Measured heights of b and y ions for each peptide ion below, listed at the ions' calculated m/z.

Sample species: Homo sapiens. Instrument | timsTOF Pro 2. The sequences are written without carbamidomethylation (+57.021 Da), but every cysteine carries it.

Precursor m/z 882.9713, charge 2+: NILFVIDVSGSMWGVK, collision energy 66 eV
303.203 (rel. int. 82) <y3>
341.218 (rel. int. 100) <b3>
489.282 (rel. int. 66) <y4>
620.323 (rel. int. 43) <y5>
707.354 (rel. int. 69) <y6>
764.376 (rel. int. 95) <y7>
851.408 (rel. int. 33) <y8>
950.476 (rel. int. 68) <y9>
1065.503 (rel. int. 64) <y10>
1178.587 (rel. int. 61) <y11>
1277.656 (rel. int. 9) <y12>
1424.724 (rel. int. 62) <y13>

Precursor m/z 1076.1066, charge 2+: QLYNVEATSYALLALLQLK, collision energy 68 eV
242.150 (rel. int. 48) <b2>
260.197 (rel. int. 100) <y2>
388.255 (rel. int. 59) <y3>
405.213 (rel. int. 53) <b3>
501.340 (rel. int. 40) <y4>
519.256 (rel. int. 63) <b4>
614.424 (rel. int. 79) <y5>
618.325 (rel. int. 49) <b5>
685.461 (rel. int. 54) <y6>
747.367 (rel. int. 74) <b6>
798.545 (rel. int. 46) <y7>
818.404 (rel. int. 21) <b7>
911.629 (rel. int. 46) <y8>
919.452 (rel. int. 60) <b8>
982.666 (rel. int. 37) <y9>
1006.484 (rel. int. 9) <b9>
1145.729 (rel. int. 34) <y10>
1169.547 (rel. int. 27) <b10>
1232.761 (rel. int. 45) <y11>
1240.584 (rel. int. 47) <b11>
1333.809 (rel. int. 38) <y12>
1404.846 (rel. int. 39) <y13>
1533.889 (rel. int. 40) <y14>
1632.957 (rel. int. 36) <y15>
1650.874 (rel. int. 21) <b15>
1747.000 (rel. int. 33) <y16>
1910.063 (rel. int. 59) <y17>

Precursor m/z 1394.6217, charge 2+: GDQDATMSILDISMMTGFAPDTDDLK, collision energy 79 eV
260.197 (rel. int. 30) <y2>
375.224 (rel. int. 32) <y3>
416.141 (rel. int. 39) <b4>
490.251 (rel. int. 50) <y4>
588.226 (rel. int. 70) <b6>
591.298 (rel. int. 62) <y5>
706.325 (rel. int. 38) <y6>
719.266 (rel. int. 43) <b7>
803.378 (rel. int. 100) <y7>
806.299 (rel. int. 27) <b8>
874.415 (rel. int. 35) <y8>
919.383 (rel. int. 33) <b9>
1021.484 (rel. int. 40) <y9>
1032.467 (rel. int. 77) <b10>
1078.505 (rel. int. 74) <y10>
1147.494 (rel. int. 22) <b11>
1179.553 (rel. int. 33) <y11>
1260.578 (rel. int. 21) <b12>
1310.593 (rel. int. 42) <y12>
1441.634 (rel. int. 31) <y13>
1528.666 (rel. int. 41) <y14>
1641.750 (rel. int. 7) <y15>
1756.777 (rel. int. 48) <y16>
1767.760 (rel. int. 16) <b17>
1869.861 (rel. int. 30) <y17>
1914.828 (rel. int. 9) <b18>
1985.865 (rel. int. 52) <b19>

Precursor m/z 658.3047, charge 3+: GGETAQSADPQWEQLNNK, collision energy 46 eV
261.156 (rel. int. 50) <y2>
375.199 (rel. int. 49) <y3>
416.178 (rel. int. 70) <b5>
488.283 (rel. int. 65) <y4>
544.236 (rel. int. 46) <b6>
616.341 (rel. int. 100) <y5>
631.268 (rel. int. 30) <b7>
636.304 (rel. int. 42) <y10^2>
671.823 (rel. int. 39) <y11^2>
745.384 (rel. int. 80) <y6>
817.332 (rel. int. 48) <b9>
931.463 (rel. int. 36) <y7>
1156.575 (rel. int. 39) <y9>
1429.671 (rel. int. 8) <y12>
1826.794 (rel. int. 9) <b17>

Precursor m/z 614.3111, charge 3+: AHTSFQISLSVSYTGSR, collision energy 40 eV
209.103 (rel. int. 20) <b2>
262.151 (rel. int. 25) <y2>
310.151 (rel. int. 21) <b3>
319.172 (rel. int. 22) <y3>
336.659 (rel. int. 31) <b6^2>
397.183 (rel. int. 42) <b4>
420.220 (rel. int. 32) <y4>
544.251 (rel. int. 36) <b5>
583.283 (rel. int. 35) <y5>
670.315 (rel. int. 100) <y6>
672.310 (rel. int. 73) <b6>
769.384 (rel. int. 41) <y7>
785.394 (rel. int. 16) <b7>
856.416 (rel. int. 92) <y8>
872.426 (rel. int. 35) <b8>
969.500 (rel. int. 38) <y9>
1056.532 (rel. int. 23) <y10>
1072.542 (rel. int. 15) <b10>
1169.616 (rel. int. 14) <y11>
1171.611 (rel. int. 9) <b11>
1258.643 (rel. int. 21) <b12>

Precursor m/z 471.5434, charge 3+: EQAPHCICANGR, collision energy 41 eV
232.140 (rel. int. 92) <y2>
289.129 (rel. int. 62) <y5^2>
417.220 (rel. int. 100) <y4>
577.251 (rel. int. 55) <y5>
690.335 (rel. int. 50) <y6>
850.366 (rel. int. 63) <y7>

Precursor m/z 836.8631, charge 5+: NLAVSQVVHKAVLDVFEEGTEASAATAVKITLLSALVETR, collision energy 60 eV
228.134 (rel. int. 47) <b2>
276.167 (rel. int. 42) <y2>
299.171 (rel. int. 56) <b3>
398.240 (rel. int. 47) <b4>
405.209 (rel. int. 15) <y3>
485.272 (rel. int. 35) <b5>
501.303 (rel. int. 51) <y9^2>
504.278 (rel. int. 18) <y4>
613.330 (rel. int. 29) <b6>
617.362 (rel. int. 32) <y5>
688.399 (rel. int. 35) <y6>
712.399 (rel. int. 29) <b7>
737.922 (rel. int. 27) <b14^2>
775.431 (rel. int. 100) <y7>
787.457 (rel. int. 41) <b15^2>
811.467 (rel. int. 26) <b8>
843.512 (rel. int. 18) <y16^2>
879.030 (rel. int. 32) <y17^2>
888.515 (rel. int. 39) <y8>
922.546 (rel. int. 45) <y18^2>
925.512 (rel. int. 5) <b17^2>
948.526 (rel. int. 36) <b9>
1001.599 (rel. int. 74) <y9>
1069.068 (rel. int. 26) <b20^2>
1076.621 (rel. int. 32) <b10>
1102.647 (rel. int. 51) <y10>
1147.658 (rel. int. 26) <b11>
1166.142 (rel. int. 45) <y23^2>
1212.624 (rel. int. 27) <b23^2>
1215.731 (rel. int. 70) <y11>
1230.663 (rel. int. 31) <y24^2>
1248.142 (rel. int. 38) <b24^2>
1283.661 (rel. int. 30) <b25^2>
1343.826 (rel. int. 26) <y12>
1353.732 (rel. int. 20) <y26^2>
1359.811 (rel. int. 22) <b13>
1442.894 (rel. int. 29) <y13>
1474.838 (rel. int. 23) <b14>
1513.931 (rel. int. 26) <y14>
1573.906 (rel. int. 30) <b15>
1686.016 (rel. int. 14) <y16>
1757.053 (rel. int. 23) <y17>
1850.017 (rel. int. 15) <b17>

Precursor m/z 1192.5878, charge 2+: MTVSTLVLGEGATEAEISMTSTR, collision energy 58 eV
332.164 (rel. int. 17) <b3>
363.199 (rel. int. 30) <y3>
419.196 (rel. int. 23) <b4>
464.246 (rel. int. 13) <y4>
633.328 (rel. int. 26) <b6>
682.319 (rel. int. 30) <y6>
732.396 (rel. int. 30) <b7>
795.403 (rel. int. 45) <y7>
845.480 (rel. int. 37) <b8>
902.502 (rel. int. 24) <b9>
924.445 (rel. int. 15) <y8>
995.483 (rel. int. 24) <y9>
1031.544 (rel. int. 30) <b10>
1088.566 (rel. int. 12) <b11>
1124.525 (rel. int. 5) <y10>
1159.603 (rel. int. 30) <b12>
1225.573 (rel. int. 21) <y11>
1260.650 (rel. int. 20) <b13>
1296.610 (rel. int. 15) <y12>
1353.631 (rel. int. 42) <y13>
1460.730 (rel. int. 24) <b15>
1482.674 (rel. int. 23) <y14>
1539.696 (rel. int. 56) <y15>
1589.773 (rel. int. 12) <b16>
1652.780 (rel. int. 100) <y16>
1702.857 (rel. int. 24) <b17>
1751.848 (rel. int. 34) <y17>
1864.932 (rel. int. 30) <y18>
1965.980 (rel. int. 12) <y19>

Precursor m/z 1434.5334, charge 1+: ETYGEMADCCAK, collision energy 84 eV
451.182 (rel. int. 35) <b4>
538.211 (rel. int. 100) <y4>
580.225 (rel. int. 42) <b5>
653.238 (rel. int. 35) <y5>
711.265 (rel. int. 22) <b6>
724.275 (rel. int. 44) <y6>
782.303 (rel. int. 30) <b7>
855.316 (rel. int. 63) <y7>
897.329 (rel. int. 42) <b8>
984.358 (rel. int. 29) <y8>
1041.380 (rel. int. 30) <y9>
1057.360 (rel. int. 7) <b9>
1204.443 (rel. int. 45) <y10>
1288.428 (rel. int. 19) <b11>
1305.491 (rel. int. 43) <y11>

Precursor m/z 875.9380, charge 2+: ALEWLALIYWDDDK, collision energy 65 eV
262.140 (rel. int. 38) <y2>
314.171 (rel. int. 37) <b3>
377.167 (rel. int. 61) <y3>
492.194 (rel. int. 27) <y4>
500.250 (rel. int. 29) <b4>
613.334 (rel. int. 100) <b5>
678.273 (rel. int. 51) <y5>
841.336 (rel. int. 66) <y6>
954.420 (rel. int. 24) <y7>
1138.542 (rel. int. 27) <y9>
1251.626 (rel. int. 37) <y10>
1566.747 (rel. int. 6) <y12>